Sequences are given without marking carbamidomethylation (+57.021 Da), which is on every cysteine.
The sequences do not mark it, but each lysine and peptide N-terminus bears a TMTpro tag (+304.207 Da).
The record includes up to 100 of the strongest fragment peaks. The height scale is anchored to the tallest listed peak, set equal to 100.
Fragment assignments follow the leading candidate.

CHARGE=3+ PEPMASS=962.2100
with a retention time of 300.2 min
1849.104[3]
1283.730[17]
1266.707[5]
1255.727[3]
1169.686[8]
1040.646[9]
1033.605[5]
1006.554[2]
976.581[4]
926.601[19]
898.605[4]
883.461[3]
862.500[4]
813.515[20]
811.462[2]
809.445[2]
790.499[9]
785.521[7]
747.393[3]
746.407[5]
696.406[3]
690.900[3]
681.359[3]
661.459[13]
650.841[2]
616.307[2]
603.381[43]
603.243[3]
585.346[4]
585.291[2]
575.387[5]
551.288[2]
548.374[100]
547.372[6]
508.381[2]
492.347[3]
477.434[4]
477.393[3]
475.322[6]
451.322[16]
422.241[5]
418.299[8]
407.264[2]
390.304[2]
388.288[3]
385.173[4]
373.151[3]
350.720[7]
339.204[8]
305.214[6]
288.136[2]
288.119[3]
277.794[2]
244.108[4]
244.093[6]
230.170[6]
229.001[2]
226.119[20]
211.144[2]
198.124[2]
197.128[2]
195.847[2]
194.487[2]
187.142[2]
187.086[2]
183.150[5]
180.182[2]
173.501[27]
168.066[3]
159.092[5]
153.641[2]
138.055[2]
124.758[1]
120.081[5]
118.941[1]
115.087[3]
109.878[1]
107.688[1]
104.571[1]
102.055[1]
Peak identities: 102.06 [E immonium] | 159.09 [W immonium] | 183.15 [int. PL-CO] | 198.12 [int. QP-CO] | 211.14 [int. PL] | 226.12 [int. QP] | 244.09 [int. NE] | 244.11 [int. GW] | 288.12 [int. TEG] | 305.21 [whole tag] | 339.20 [int. QPL] | 373.15 [int. EGW] | 390.30 [a1] | 418.30 [b1] | 451.32 [y1] | 475.32 [b2] | 548.37 [y2] | 575.39 [a3] | 603.38 [b3] | 661.46 [y3] | 681.36 [int. PLLNEN] | 785.52 [a5] | 790.50 [y4] | 813.52 [b5] | 898.61 [a6] | 926.60 [b6] | 976.58 [y5] | 1033.61 [y6] | 1040.65 [b7] | 1169.69 [b8] | 1266.71 [b9-NH3] | 1283.73 [b9]
Candidates, best first:
  LGQPLLNENPQLTEGWEIPK, probability 0.99
Modified residues: only the fixed ones
Monoisotopic mass: 2883.5991 Da
Error: +3.1 ppm
Share of listed intensity explained: 70%
Bonds covered: 14 of 19
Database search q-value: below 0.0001
Neutral mass: 2883.608 Da

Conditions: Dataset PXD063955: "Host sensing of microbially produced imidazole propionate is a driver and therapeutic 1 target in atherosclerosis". The sample originates from Mus musculus. Cleaved with trypsin. The measurements used Orbitrap Fusion as the mass spectrometer and HCD for fragmentation.